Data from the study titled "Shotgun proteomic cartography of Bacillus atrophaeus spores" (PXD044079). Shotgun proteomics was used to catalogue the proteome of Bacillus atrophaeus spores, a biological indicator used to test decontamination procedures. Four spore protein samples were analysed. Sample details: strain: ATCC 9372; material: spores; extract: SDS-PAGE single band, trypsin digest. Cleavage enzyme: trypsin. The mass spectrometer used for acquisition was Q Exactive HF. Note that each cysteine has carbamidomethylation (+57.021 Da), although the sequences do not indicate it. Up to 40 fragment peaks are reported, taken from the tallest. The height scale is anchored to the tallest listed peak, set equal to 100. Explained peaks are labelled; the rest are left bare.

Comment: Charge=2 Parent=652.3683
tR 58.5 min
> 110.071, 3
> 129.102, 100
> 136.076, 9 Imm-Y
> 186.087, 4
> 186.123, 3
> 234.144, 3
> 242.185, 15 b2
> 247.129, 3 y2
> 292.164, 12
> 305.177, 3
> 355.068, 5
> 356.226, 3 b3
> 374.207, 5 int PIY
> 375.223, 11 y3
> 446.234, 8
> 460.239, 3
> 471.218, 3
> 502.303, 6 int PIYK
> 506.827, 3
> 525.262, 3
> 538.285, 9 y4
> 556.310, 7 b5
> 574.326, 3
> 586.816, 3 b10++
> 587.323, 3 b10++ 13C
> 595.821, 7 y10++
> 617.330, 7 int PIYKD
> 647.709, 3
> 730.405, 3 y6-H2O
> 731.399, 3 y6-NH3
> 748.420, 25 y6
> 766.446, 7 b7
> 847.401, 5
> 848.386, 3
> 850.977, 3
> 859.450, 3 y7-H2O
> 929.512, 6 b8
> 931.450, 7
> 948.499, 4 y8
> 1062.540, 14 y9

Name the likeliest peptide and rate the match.
- LKNAEPIYKDL | 99%

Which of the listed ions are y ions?
y2, y3, y4, y6, y8, y9 and y10.

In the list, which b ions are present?
b2, b3, b5, b7, b8 and b10.

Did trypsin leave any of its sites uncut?
Total missed: 2 (after K2 and K9).

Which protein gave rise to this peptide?
Spore membrane component (BATR1942_09340, A0ABM5LYI6), residues 439 to 449.